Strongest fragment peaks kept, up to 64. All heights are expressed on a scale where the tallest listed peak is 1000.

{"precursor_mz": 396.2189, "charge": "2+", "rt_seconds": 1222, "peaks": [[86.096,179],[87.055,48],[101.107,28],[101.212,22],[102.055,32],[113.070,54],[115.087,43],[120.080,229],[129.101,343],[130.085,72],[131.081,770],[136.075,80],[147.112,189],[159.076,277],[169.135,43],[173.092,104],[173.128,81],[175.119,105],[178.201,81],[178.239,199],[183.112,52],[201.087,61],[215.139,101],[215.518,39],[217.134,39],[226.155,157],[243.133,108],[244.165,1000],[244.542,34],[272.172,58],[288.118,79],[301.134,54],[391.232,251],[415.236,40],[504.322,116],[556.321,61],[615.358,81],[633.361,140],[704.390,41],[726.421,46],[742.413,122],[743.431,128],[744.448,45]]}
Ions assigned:
ion	m/z
y2	244.165
a2	131.081
y1-H2O	129.101
b2	159.076
y3	391.232
immonium F	120.080
y1	147.112
immonium L/I	86.096
y2-H2O	226.155
y5	633.361
y4	504.322
EI internal	243.133
AE-CO internal	173.092
EI-CO internal	215.139
b3	288.118
y1-NH3	130.085
AE internal	201.087
y6	704.390
immonium E	102.055
immonium K	101.107
Putative IDs:
* SAEIFPK (high, 99%)
PTMs: none | Elemental formula: C37H58N8O11 | Monoisotopic mass: 790.4225 Da | Precursor mass error: +0.9 ppm | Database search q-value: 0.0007 | Precursor neutral mass: 790.423 Da | Residues whose order the peaks leave open: none

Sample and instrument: The sample is from Pyropia haitanensis. Recorded for this sample: material: thalli; treatment: desiccation to 5% relative water content. Proteins were subjected to digestion with trypsin. Instrument: Orbitrap Fusion Lumos, HCD.